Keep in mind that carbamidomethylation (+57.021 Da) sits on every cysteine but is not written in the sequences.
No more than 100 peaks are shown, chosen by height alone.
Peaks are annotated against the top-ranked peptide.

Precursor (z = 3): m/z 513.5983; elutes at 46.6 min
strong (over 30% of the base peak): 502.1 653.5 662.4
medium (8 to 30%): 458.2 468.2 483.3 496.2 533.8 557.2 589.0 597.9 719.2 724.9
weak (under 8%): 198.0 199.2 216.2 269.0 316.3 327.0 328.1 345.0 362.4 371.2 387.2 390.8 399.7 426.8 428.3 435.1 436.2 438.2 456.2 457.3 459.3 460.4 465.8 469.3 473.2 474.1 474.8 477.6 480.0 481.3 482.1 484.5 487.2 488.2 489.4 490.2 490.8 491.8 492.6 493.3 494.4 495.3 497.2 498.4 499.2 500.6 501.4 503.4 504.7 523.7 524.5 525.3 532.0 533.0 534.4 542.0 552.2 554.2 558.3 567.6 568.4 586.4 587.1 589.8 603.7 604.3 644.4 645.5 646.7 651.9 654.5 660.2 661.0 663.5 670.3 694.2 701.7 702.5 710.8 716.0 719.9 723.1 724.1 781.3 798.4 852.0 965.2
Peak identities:
387.2	y3
458.2	y4
557.2	y5
670.3	y6
798.4	y7
468.2	y8^2
533.8	y9^2
597.9	y10^2
662.4	y11^2
719.2	y12^2
216.2	b2
345.0	b3
491.8	b8^2
328.1	b3-NH3
456.2	b4-NH3
459.3	y4 M+1
558.3	y5 M+1
Interpretation: TNEQMHQLVAAYK(+6.02) (confident)
Elemental formula: C60[13C]6H105N19O21S; Cleavages seen: 10 of 12; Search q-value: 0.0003; Observed mass: 1537.773 Da

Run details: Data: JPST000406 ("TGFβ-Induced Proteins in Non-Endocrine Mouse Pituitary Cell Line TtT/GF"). Species of origin: Mus musculus. TtT/GF cells SILAC-labelled (light Arg/Lys vs 13C6 Arg/Lys); vehicle (light) mixed with TGFβ or SB431542 (heavy) samples; proteins fractionated into about 24 fractions; LC-MS/MS on LTQ Orbitrap. Recorded for this sample: strain: TtT/GF; material: cultured cells; silac mix: vehicle (light) and SB431542 TGFβ receptor I inhibitor (heavy); fraction: fraction 14. Digestion was done with trypsin. Instrument used: LTQ Orbitrap. Fragment masses are of low resolution, good to about 0.5 m/z.